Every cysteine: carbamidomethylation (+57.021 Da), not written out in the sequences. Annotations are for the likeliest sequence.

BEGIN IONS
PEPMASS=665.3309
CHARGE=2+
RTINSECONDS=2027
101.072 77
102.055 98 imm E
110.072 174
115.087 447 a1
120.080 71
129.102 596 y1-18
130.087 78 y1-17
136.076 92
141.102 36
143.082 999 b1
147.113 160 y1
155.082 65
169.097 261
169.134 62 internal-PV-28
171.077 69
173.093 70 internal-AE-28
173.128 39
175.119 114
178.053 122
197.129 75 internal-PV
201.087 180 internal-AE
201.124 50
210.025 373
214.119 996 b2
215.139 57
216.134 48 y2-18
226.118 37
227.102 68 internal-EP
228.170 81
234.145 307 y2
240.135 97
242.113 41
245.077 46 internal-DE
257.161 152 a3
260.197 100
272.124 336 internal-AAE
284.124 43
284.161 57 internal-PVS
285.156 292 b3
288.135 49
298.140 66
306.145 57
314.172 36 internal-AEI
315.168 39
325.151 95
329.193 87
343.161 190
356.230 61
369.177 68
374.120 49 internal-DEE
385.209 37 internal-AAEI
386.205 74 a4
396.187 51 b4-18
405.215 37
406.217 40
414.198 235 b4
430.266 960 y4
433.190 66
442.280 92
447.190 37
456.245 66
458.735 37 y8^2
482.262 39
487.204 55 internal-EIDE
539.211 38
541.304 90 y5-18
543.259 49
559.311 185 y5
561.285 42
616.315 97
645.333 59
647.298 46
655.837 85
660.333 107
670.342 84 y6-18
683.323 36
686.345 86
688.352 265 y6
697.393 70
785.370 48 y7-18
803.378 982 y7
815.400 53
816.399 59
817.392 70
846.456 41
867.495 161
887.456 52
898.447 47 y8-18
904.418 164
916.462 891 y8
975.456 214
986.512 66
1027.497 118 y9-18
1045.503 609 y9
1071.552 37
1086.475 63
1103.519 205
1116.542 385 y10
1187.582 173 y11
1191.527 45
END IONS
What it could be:
#1 [+43.0058]-VAAEIDEEPVSK (very strong, 99%)
Precursor error: +1.0 ppm
Explained intensity: 68%
Cleavages seen: 10 of 11
From protein: Putative nascent polypeptide-associated complex subunit alpha-like protein (NACA4P, Q9BZK3)
Organism: Homo sapiens
Precursor neutral mass: 1328.647 Da
Residues the ladder does not order: P9-V10

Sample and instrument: The sample comes from Homo sapiens. Sample details: material: lung tissue; clinical group: lung adenocarcinoma tumor; method: nanoLC-MS/MS, Q Exactive Plus, data-dependent, label-free. Acquired with HCD fragmentation.